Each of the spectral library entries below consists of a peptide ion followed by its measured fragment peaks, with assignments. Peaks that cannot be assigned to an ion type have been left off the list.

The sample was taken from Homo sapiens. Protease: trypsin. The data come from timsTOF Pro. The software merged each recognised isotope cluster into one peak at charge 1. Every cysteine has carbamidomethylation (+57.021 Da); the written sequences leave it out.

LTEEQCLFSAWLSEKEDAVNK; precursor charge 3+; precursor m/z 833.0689
326.168: 7.4 (b3-H2O); 344.183: 6.4 (b3); 360.138: 11.0 (internal TEE); 402.179: 3.8 (internal QCL); 455.214: 3.4 (b4-H2O);
473.222: 15.3 (b4); 510.259: 7.7 (y9^2+); 566.797: 8.1 (y10^2+); 601.281: 7.2 (b5); 738.868: 12.8 (y13^2+);
761.328: 3.9 (b6); 803.433: 6.3 (y7); 827.078: 6.3 (parent-H2O^3+); 1019.503: 8.5 (y9); 1068.996: 5.1 (y18-NH3^2+);
1142.038: 41.4 (y19^2+); 1179.524: 4.3 (b10); 1184.061: 3.0 (y20-NH3^2+); 1623.816: 12.4 (y14); 1736.891: 28.3 (y15);
1896.915: 34.5 (y16); 2007.958: 16.7 (y17-NH3); 2024.987: 48.4 (y17); 2154.032: 59.8 (y18); 2283.053: 6.3 (y19);
2384.123: 19.8 (y20); 2497.200: 100.0 (parent)
Estimated confidence: 0.99

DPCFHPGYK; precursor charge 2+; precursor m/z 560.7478
292.168: 1.5 (y2-H2O); 310.175: 3.1 (y2); 318.142: 2.2 (internal PGY); 367.196: 6.5 (y3); 373.117: 13.2 (b3);
405.161: 2.6 (internal PCF); 445.164: 11.1 (internal CFH); 446.238: 3.5 (y4-H2O); 464.250: 83.2 (y4); 520.186: 8.4 (b4);
542.222: 15.6 (internal PCFH); 551.748: 8.9 (parent-H2O^2+); 601.312: 24.2 (y5); 629.249: 14.4 (a5); 657.247: 16.6 (b5);
696.295: 3.5 (internal PCFHPG); 748.381: 49.3 (y6); 793.313: 3.0 (b7-H2O); 811.327: 3.5 (b7); 908.410: 64.0 (y7);
974.389: 7.3 (b8); 1005.461: 100.0 (y8); 1120.491: 47.0 (parent)
Estimated confidence: 0.99